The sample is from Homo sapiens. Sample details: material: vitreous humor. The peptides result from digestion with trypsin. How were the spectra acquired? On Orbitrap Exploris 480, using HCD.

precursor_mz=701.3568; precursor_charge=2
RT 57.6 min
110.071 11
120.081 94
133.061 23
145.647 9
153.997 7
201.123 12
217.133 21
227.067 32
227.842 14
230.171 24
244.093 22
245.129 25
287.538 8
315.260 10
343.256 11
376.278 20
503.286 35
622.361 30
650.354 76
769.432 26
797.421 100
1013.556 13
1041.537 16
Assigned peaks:
133.061 y1
343.256 b1
503.286 b2
650.354 b3
797.421 b4
1041.537 b6
244.093 y2-H2O
315.260 a1
622.361 a3
769.432 a4
1013.556 a6
217.133 internal FP-CO
245.129 internal FP
120.081 immonium F
230.171 intact tag
Peptide: [+229.1629]-LC[+57.0215]FFPFVEN (confidence 0.99)
Mods: a TMT 6/10/11-plex tag on the N-terminus and carbamidomethylation on C2
Chemical formula: C65[13C]4H97N12[15N]O16S
Backbone bonds with an ion: 6 of 8
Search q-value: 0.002
Measured neutral mass: 1400.699 Da
Specificity: one end was not made by the enzyme
Residues the ladder does not order: P5-F6, V7-E8